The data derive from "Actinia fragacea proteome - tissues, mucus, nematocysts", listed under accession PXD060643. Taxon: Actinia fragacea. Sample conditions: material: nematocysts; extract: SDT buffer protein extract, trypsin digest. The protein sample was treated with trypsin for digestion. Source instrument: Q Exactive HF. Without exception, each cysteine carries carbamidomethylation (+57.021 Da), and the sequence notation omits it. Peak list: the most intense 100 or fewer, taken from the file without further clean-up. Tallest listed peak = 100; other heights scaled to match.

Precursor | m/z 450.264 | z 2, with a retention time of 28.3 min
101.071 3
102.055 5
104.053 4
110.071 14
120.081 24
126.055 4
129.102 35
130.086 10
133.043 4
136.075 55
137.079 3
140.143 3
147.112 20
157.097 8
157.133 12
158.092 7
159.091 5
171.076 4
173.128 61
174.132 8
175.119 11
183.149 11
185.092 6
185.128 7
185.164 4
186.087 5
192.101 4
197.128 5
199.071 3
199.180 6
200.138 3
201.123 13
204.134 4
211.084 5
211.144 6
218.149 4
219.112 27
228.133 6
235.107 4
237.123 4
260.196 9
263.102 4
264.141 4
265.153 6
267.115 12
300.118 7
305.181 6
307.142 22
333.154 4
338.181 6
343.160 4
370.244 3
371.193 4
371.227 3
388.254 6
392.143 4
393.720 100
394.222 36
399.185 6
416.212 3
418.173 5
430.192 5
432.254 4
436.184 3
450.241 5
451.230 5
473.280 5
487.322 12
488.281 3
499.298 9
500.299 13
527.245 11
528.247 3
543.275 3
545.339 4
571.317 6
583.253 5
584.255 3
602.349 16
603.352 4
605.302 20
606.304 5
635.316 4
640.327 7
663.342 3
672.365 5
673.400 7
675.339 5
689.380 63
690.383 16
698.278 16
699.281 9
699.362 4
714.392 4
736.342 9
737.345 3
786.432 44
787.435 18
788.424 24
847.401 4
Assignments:
147.112 → y1
260.196 → y2
388.254 → y3
487.322 → y4
602.349 → y5
689.380 → y6
786.432 → y7
393.720 → y7^2+
211.144 → b2
640.327 → b6
129.102 → y1-H2O
130.086 → y1-NH3
370.244 → y3-H2O
371.227 → y3-NH3
183.149 → a2
300.118 → internal PSD
343.160 → internal DVQ
399.185 → internal PSDV
430.192 → internal SDVQ
527.245 → internal PSDVQ
101.071 → imm. Q
394.222 → y7^2+ M+1
528.247 → internal PSDVQ M+1
603.352 → y5 M+1
690.383 → y6 M+1
787.435 → y7 M+1
Candidate sequences: {"IPSDVQLK": 0.99}
Intensity explained: 43% | Order not shown by the fragments: none